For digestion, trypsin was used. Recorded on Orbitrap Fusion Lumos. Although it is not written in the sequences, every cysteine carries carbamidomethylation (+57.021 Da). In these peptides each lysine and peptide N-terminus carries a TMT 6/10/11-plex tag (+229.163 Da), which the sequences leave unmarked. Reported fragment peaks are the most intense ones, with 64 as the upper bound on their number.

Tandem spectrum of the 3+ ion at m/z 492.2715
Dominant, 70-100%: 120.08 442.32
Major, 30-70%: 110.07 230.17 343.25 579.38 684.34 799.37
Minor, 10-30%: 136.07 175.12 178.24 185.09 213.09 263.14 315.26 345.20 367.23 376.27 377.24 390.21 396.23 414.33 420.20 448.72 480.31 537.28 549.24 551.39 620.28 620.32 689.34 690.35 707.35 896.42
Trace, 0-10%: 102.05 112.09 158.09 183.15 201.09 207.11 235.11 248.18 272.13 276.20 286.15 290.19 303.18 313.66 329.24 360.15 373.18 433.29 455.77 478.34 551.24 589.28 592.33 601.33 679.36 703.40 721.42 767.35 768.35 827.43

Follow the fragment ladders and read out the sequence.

The uncharged mass of the precursor at m/z 492.2715 (3+) is 1473.793 Da.

y ladder (C-terminus first), start = water + proton (19.018):
y1 175.12: +156.10 = R
y2 303.18: +128.06 = Q
y3 390.21: +87.03 = S
y4 537.28: +147.07 = F
y5 684.34: +147.06 = F
y6 799.37: +115.03 = D
y7 896.42: +97.05 = P
Between the last y ion and the whole peptide (MH+): 578.38 = unidentified residues

b ladder (N-terminus first), start = proton (1.007):
b1 343.25: +342.24 = L/I with the terminal +229.16
b2 442.32: +99.07 = V
b3 579.38: +137.06 = H

matched_peptide = LVHPDFFSQR; calculated_mass = 1473.793 Da. The ladders do not distinguish L from I.

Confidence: very strong, 99%
Fragment ions:
| m/z | ion |
|---|---|
| 175.12 | y1 |
| 303.18 | y2 |
| 390.21 | y3 |
| 537.28 | y4 |
| 684.34 | y5 |
| 799.37 | y6 |
| 896.42 | y7 |
| 448.72 | y7 2+ |
| 343.25 | b1 |
| 442.32 | b2 |
| 579.38 | b3 |
| 290.19 | b3 2+ |
| 396.23 | b5 2+ |
| 158.09 | y1-NH3 |
| 286.15 | y2-NH3 |
| 373.18 | y3-NH3 |
| 315.26 | a1 |
| 414.33 | a2 |
| 551.39 | a3 |
| 185.09 | int PD-CO |
| 207.11 | int FS-CO |
| 213.09 | int PD |
| 235.11 | int FS |
| 360.15 | int PDF |
| 110.07 | imm H |
| 112.09 | imm R-NH3 |
| 120.08 | imm F |
| 230.17 | cleaved tag |